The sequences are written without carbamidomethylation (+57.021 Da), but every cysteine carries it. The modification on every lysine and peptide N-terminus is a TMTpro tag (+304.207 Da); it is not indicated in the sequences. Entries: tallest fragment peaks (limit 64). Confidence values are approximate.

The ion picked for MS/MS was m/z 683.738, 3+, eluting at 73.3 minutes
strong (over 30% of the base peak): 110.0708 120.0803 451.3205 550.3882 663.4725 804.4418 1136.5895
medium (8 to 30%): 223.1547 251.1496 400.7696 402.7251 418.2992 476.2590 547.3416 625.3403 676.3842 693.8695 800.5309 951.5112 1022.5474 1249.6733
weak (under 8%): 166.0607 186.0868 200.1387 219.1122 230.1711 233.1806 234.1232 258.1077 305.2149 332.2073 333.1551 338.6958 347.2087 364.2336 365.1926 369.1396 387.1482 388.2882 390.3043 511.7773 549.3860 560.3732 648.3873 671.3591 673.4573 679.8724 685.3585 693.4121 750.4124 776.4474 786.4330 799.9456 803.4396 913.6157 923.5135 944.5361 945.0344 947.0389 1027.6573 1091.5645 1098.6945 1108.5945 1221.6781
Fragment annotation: 110.07 imm. H, 550.39 y2, 804.44 b4, 120.08 imm. F, 663.47 y3, 451.32 y1, 1136.59 b7, 800.53 y4, 676.38 b3, 547.34 b2, 1249.67 b8, 1022.55 b6, 951.51 b5, 223.15 int(LH-CO), 418.30 b1, 251.15 int(LH), 693.87 b9²⁺, 400.77 y4²⁺, 305.21 intact tag, 776.45 a4, 1108.59 a7, 390.30 a1, 923.51 a5, 333.16 int(FAN), 365.19 int(NLH), 750.41 b10²⁺, 913.62 y5, 786.43 b4-H2O, 1027.66 y6, 685.36 b9-NH3²⁺, 648.39 a3, 1221.68 a8, 186.09 int(AN), 1098.69 y7, 258.11 int(EQ), 364.23 int(LHI), 369.14 int(EEQ-H2O), 387.15 int(EEQ), 219.11 int(FA), 799.95 b11²⁺
Peptide candidates: {"IEEQFANLHIVK": "99%"}
Mods: only the fixed ones
Monoisotopic mass: 2048.1916 Da
Explained intensity: 86%
Cleavages seen: 11 of 11
From protein: WD repeat-containing protein 89 (WDR89, Q96FK6)
Position in protein: 4-15
Species: Homo sapiens

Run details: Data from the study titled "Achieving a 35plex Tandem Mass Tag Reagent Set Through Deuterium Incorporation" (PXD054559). This sample is of Homo sapiens origin. Conditions of this sample: material: cells. The proteins underwent trypsin digestion. The peptide ions were fragmented by HCD.